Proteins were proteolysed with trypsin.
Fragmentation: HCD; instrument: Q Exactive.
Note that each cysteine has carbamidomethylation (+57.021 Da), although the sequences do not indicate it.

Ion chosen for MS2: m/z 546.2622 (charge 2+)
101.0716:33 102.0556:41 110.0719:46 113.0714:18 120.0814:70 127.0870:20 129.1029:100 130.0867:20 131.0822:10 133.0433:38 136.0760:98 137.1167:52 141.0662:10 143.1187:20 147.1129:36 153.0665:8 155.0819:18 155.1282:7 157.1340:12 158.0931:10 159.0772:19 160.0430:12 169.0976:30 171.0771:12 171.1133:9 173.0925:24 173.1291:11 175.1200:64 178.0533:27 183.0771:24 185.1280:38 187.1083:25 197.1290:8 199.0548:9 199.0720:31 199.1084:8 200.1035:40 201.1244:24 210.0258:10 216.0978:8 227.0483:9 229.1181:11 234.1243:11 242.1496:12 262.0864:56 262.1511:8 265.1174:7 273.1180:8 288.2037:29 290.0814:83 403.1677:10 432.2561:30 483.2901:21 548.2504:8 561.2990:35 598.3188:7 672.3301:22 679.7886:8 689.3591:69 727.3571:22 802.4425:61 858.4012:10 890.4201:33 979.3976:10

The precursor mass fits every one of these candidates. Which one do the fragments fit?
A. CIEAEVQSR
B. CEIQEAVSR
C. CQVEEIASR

Option: B; peptide: CEIQEAVSR.

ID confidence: almost certain, 99%
Marked peaks:
y1	175.1200
y2	262.1511
y4	432.2561
y5	561.2990
y6	689.3591
y7	802.4425
b2	290.0814
b3	403.1677
y1-NH3	158.0931
y6-NH3	672.3301
a1	133.0433
a2	262.0864
imm. Q	101.0716
imm. E	102.0556